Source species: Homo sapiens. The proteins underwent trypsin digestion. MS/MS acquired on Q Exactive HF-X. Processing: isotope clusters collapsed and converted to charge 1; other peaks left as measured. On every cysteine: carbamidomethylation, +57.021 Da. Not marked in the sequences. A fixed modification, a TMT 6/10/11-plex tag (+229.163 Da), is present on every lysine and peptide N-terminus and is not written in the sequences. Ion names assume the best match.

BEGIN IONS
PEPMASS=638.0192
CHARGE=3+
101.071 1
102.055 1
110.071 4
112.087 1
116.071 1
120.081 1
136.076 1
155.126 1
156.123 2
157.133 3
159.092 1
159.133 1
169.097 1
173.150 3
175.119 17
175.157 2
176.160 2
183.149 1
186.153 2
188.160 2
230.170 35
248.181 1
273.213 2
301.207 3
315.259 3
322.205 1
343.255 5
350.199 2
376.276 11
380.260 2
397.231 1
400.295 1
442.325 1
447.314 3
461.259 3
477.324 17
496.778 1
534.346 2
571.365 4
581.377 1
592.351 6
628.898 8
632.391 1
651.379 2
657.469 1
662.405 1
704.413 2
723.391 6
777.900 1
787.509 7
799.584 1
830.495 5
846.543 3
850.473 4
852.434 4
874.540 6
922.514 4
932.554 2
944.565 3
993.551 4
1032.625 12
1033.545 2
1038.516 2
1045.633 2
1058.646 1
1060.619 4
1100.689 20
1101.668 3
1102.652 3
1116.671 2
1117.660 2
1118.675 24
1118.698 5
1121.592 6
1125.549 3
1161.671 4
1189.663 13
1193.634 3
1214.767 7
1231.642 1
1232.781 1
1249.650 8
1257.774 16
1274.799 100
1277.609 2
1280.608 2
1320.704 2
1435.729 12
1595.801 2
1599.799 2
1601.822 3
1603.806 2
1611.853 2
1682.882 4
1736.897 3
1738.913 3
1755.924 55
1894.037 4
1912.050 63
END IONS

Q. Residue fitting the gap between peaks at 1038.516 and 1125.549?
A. The difference is 87.033, which corresponds to serine (S), residue mass 87.032.

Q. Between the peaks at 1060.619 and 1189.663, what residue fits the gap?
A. The interval measures 129.044 and matches glutamate (E), residue mass 129.043.

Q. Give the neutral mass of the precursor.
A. The value is 1911.036 Da, the product of (m/z − 1.00728) and 3.

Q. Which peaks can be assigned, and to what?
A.
376.276	y1+ +K
477.324	y2+ +T
592.351	y3+ +D
723.391	y4+ +M
852.434	y5+ +E
1038.516	y6+ +W
1125.549	y7+ +S
1611.853	y9+ +KE
301.207	b1+ +A
787.509	b3+ +KE
874.540	b4+ +S
1060.619	b5+ +W
1189.663	b6+ +E
1320.704	b7+ +M
1435.729	b8+ +D
273.213	a1+
846.543	a4+
1032.625	a5+
1161.671	a6+
1912.050	p+
102.055	imm. E
159.092	imm. W
230.170	whole tag

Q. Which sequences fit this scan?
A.
1. AKESWEMDTK	99%

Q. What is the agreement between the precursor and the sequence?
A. Calculation gives m/z 638.0200, hence an error of -1.2 ppm.

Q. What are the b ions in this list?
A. b1, b3, b4, b5, b6, b7 and b8.

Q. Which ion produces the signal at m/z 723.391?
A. The peak at m/z 723.391 belongs to y4+, i.e. the last 4 residues (MDTK), charge 1+.